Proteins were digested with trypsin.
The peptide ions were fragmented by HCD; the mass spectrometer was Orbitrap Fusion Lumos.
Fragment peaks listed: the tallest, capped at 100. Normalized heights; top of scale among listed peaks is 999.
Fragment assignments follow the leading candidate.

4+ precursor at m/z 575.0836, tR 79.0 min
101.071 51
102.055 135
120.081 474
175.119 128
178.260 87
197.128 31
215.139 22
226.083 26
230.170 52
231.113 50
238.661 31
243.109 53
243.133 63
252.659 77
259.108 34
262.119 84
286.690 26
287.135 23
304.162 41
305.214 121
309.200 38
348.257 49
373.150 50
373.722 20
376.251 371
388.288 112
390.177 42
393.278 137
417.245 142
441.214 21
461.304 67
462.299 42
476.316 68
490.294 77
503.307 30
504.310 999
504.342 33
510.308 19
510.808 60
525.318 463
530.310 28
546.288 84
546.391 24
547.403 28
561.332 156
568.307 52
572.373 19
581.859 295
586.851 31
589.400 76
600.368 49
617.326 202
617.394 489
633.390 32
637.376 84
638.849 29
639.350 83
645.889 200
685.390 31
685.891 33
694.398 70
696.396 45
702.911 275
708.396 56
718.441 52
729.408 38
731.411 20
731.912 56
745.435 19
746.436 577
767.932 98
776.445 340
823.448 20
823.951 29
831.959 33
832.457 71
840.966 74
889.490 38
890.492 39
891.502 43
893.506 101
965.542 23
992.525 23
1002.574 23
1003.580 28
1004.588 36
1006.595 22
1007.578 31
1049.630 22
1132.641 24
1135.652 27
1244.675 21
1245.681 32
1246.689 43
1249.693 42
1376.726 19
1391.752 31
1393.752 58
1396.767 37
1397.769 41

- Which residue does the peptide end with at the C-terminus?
  R = arginine.

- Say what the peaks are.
  101.071 -> immonium Q, 102.055 -> immonium E, 120.081 -> immonium F, 175.119 -> y1+, 215.139 -> LE-CO internal, 243.109 -> NQ internal, 243.133 -> LE internal, 262.119 -> FN internal, 287.135 -> y2-NH3+, 304.162 -> y2+, 305.214 -> tag ion, 348.257 -> a1+, 376.251 -> b1+, 390.177 -> FNQ internal, 417.245 -> y3+, 476.316 -> a2+, 504.310 -> b2+, 525.318 -> y6++, 546.288 -> y4+, 546.391 -> IK[TMTpro] internal, 581.859 -> y7++, 589.400 -> a3+, 600.368 -> b3-NH3+, 617.326 -> y5+, 617.394 -> b3+, 633.390 -> K[TMTpro]AE internal, 637.376 -> y8-NH3++, 645.889 -> y8++, 694.398 -> y9-NH3++, 702.911 -> y9++, 718.441 -> a4+, 729.408 -> b4-NH3+, 746.436 -> b4+, 767.932 -> y10-NH3++, 776.445 -> y10++, 831.959 -> y11-H2O++, 832.457 -> y11-NH3++, 840.966 -> y11++, 893.506 -> b5+, 1049.630 -> y6+

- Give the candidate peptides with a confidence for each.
  1. [TMTpro]-AQLEFNQIK[TMTpro]AEIER (prob. 99%)

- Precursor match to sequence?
  The expected m/z is 575.0832, making the error +0.7 ppm.

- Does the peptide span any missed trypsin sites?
  Total missed: 1 (after K9).

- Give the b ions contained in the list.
  b1, b2, b3, b4 and b5.

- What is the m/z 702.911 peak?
  The ion y9++ gives the peak at m/z 702.911; it corresponds to the last 9 residues (NQIKAEIER), charge 2+.